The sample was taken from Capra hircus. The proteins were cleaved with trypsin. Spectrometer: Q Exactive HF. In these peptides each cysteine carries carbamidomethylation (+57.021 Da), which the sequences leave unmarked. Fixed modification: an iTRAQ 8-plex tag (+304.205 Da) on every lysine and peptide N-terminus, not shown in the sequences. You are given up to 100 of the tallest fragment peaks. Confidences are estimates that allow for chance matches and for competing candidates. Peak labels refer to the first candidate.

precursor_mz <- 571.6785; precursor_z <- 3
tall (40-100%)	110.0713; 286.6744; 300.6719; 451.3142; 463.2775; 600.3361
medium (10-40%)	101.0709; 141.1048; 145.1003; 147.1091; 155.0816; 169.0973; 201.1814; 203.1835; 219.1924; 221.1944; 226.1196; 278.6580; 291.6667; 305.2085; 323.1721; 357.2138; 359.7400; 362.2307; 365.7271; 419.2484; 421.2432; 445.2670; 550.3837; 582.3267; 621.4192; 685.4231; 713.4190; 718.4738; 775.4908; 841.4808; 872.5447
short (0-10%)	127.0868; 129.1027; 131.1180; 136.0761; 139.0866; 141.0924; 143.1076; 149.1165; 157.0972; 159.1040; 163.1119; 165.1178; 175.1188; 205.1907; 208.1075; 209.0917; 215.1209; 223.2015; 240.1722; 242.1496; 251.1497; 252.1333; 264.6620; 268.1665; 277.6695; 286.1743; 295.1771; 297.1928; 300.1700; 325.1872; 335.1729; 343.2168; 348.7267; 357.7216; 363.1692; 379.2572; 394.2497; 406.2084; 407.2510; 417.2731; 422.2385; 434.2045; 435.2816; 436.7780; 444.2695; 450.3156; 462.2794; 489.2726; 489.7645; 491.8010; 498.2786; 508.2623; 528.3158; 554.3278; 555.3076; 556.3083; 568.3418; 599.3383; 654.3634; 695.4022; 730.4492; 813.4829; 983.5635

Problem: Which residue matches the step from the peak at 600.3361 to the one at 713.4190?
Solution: The distance between the peaks is 113.0829, which fits the residue mass of leucine or isoleucine (L/I), 113.0841.

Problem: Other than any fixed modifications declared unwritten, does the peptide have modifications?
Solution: No, none.

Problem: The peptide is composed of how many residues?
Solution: 11 residues long.

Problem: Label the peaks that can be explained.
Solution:
- 101.07: immonium Q
- 110.07: immonium H
- 127.09: int(PG-CO)
- 155.08: int(PG)
- 169.10: int(PA)
- 242.15: int(LQ)
- 251.15: int(HL)
- 252.13: int(PGP)
- 291.67: b3-H2O++
- 300.67: b3++
- 305.21: cleaved tag
- 323.17: int(PGPA)
- 325.19: int(GPAV)
- 357.21: b4++
- 359.74: y4++
- 362.23: b1
- 421.24: b5++
- 422.24: int(PGPAV)
- 435.28: a2
- 436.78: y6++
- 445.27: b2-H2O
- 451.31: y1
- 463.28: b2
- 489.27: b7-H2O++
- 489.76: b7-NH3++
- 498.28: b7++
- 550.38: y2
- 582.33: b9++
- 600.34: b3
- 621.42: y3
- 685.42: a4
- 695.40: b4-H2O
- 713.42: b4
- 718.47: y4
- 775.49: y5
- 813.48: a5
- 841.48: b5
- 872.54: y6

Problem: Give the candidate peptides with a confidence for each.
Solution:
1) GTHLQPGPAVK (confidence 0.99)

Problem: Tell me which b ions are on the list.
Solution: b1, b2, b3, b4, b5, b7 and b9.

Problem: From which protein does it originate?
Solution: Inter-alpha-trypsin inhibitor heavy chain 5 (ITIH5, A0A452FGE1), residues 671 to 681; number of other genes with the same peptide: 1.

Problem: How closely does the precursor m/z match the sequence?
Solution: m/z calculated: 571.6804. Resulting error: -3.4 ppm.